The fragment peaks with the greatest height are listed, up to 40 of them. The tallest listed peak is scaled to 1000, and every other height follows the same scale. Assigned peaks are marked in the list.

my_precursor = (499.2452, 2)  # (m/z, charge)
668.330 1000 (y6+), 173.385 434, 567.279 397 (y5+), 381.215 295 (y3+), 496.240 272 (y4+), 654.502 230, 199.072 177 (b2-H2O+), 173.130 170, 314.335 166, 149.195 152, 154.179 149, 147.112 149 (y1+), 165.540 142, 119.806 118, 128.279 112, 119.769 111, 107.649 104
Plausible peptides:
#1 ESLTADSFK (0.99)
Modifications: none
Formula: C43H68N10O17
Calculated mass: 996.4764 Da
Precursor error: -0.5 ppm
Intensity explained: 55%
Bonds covered: 5 of 8
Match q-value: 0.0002
Protein: Adenine deaminase (adeC, A0A0D8FTF0)
Order taken from the database: E1-L3, S7-F8

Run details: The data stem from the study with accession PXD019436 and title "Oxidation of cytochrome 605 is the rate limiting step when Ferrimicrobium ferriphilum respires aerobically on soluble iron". Taxonomy: Ferrimicrobium acidiphilum DSM 19497. The sample: strain: DSM 19497; material: cells. Proteins were digested with trypsin. Fragment spectra were generated by HCD and measured on Orbitrap Fusion.